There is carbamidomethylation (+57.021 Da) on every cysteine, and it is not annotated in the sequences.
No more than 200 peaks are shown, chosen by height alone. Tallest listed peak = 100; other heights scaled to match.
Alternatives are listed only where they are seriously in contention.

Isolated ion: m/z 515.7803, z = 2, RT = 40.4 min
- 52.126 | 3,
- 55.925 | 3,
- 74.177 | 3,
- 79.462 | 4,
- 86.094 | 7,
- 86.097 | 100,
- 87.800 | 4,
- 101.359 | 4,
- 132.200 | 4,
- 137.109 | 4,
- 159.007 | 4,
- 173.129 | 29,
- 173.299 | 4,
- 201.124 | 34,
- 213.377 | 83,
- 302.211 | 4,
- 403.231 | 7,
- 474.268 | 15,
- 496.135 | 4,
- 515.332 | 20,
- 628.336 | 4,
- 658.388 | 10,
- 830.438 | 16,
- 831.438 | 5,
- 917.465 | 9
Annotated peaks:
- y5, 403.231
- y6 +A, 474.268
- y8 +AL, 658.388
- y10 +GD, 830.438
- y11 +S, 917.465
- b2 +LS, 201.124
- b7, 628.336
- a2, 173.129
- imm. L/I, 86.097
- y10 isotope, 831.438
Peptide call: LSGDALAAAGGK - fairly confident, 90%
Modifications: none
Chemical formula: C43H75N13O16
Calculated mass: 1029.5455 Da
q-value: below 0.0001
Source protein: Fatty acid synthase subunit alpha, fungi type (CNAG_02100, J9VSX5)
Residues: 1407-1418
Species: Cryptococcus neoformans
Measured neutral mass: 1029.546 Da

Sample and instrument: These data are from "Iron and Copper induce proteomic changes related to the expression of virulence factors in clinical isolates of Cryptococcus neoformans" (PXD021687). Sample origin: Cryptococcus neoformans VNI. Cells were broken by bead beating in lysis buffer and the cytoplasmic extract was cleaned on a concentrator gel. Proteins were reduced, alkylated and digested in-gel with trypsin. Label-free nanoLC-MS/MS was run on an EASY-nLC1000 with a Q Exactive HF. Conditions of this sample: strain: clinical isolate 2807 (VNI); material: cytoplasmic protein extract of yeast cells; medium: minimal medium. The proteins were cleaved with trypsin. MS used: Q Exactive HF.